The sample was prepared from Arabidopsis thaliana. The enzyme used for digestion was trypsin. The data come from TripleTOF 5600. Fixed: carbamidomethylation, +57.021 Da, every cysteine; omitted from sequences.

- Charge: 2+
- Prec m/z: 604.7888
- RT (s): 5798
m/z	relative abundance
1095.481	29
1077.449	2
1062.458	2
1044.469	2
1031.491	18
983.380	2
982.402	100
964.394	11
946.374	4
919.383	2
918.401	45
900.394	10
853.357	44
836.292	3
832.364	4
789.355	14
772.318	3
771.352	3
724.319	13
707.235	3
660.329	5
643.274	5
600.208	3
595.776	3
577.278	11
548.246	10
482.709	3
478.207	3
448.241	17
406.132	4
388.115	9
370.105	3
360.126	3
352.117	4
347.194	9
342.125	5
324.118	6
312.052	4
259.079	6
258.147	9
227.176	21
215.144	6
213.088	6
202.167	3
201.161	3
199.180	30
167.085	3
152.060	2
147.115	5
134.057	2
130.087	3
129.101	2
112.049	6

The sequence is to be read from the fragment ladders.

Precursor neutral mass is 1207.563 Da (m/z 604.7888, charge state 2+).

y ions read from the C-terminal end; the starting point is water plus a proton (19.018):
y1 147.115: +128.097 = K
y3 347.194: +200.079 = a gap, perhaps A + E
y4 448.241: +101.047 = T
y5 577.278: +129.037 = E
y6 724.319: +147.041 = M(+15.99)
y7 853.357: +129.038 = E
y8 982.402: +129.045 = E
y9 1095.481: +113.079 = L/I
From the final y ion to the full peptide (MH+): 113.09 = L/I

Take a proton (1.007) as the start and read the b series from the N-terminus:
b2 227.176: +226.169 = a gap consistent with L/I + L/I
b(n) 1062.458: +835.282 = residues left unassigned
Between the last b ion and the whole peptide (MH+ - H2O): 128.10 = K

Combined: LLEEM[Oxidation]ET<200.079>K. These steps give only the mass of each gap. L = Leu or Ile.

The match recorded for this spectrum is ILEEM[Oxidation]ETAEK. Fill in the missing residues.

AE accounts for the 200.079 gap (calc. 200.080).
Peptide mass: 1207.564 Da (calculated).

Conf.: 0.99
Fragment matches: 129.101 is y1-H2O; 130.087 is y1-NH3; 147.115 is y1; 199.180 is a2; 227.176 is b2; 258.147 is y2-H2O; 347.194 is y3; 448.241 is y4; 482.709 is y8-H2O^2; 548.246 is y9^2; 577.278 is y5; 595.776 is prec-H2O^2; 724.319 is y6; 853.357 is y7; 918.401 is y8-CH4SO; 964.394 is y8-H2O; 982.402 is y8; 1031.491 is y9-CH4SO; 1044.469 is b9-H2O; 1062.458 is b9; 1095.481 is y9